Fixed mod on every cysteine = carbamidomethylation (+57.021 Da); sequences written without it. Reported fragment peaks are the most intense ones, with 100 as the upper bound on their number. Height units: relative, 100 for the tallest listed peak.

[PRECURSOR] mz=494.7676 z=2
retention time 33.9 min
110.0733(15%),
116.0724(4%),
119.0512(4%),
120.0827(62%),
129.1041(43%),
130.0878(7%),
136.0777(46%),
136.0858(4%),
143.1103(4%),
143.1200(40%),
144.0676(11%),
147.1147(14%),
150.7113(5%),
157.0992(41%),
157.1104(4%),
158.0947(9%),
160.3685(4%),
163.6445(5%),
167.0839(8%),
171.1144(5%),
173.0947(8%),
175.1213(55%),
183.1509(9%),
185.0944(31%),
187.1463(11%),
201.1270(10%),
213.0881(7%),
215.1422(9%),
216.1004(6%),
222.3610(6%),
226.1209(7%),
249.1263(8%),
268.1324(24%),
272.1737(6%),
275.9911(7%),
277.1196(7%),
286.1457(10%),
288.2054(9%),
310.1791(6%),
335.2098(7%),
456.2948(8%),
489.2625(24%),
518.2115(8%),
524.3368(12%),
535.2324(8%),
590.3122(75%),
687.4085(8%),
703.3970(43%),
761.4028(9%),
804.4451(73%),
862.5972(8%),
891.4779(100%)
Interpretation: PSTITWQR
Chance of being right: 99%
Formula: C44H69N13O13
Theoretical neutral mass: 987.5138 Da
Error: +6.9 ppm
Explained intensity: 54%
Organism: Homo sapiens
Precursor neutral mass: 987.521 Da
Peak labels: 891.4779: y7, 590.3122: y4, 804.4451: y6, 175.1213: y1, 703.3970: y5, 157.0992: a2, 185.0944: b2, 268.1324: b3-H2O, 489.2625: y3, 187.1463: int. TI-CO, 286.1457: b3, 215.1422: int. TI, 158.0947: y1-NH3, 167.0839: b2-H2O, 157.1104: y1-H2O

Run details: organism=Homo sapiens. The technique used to fragment the peptides was HCD.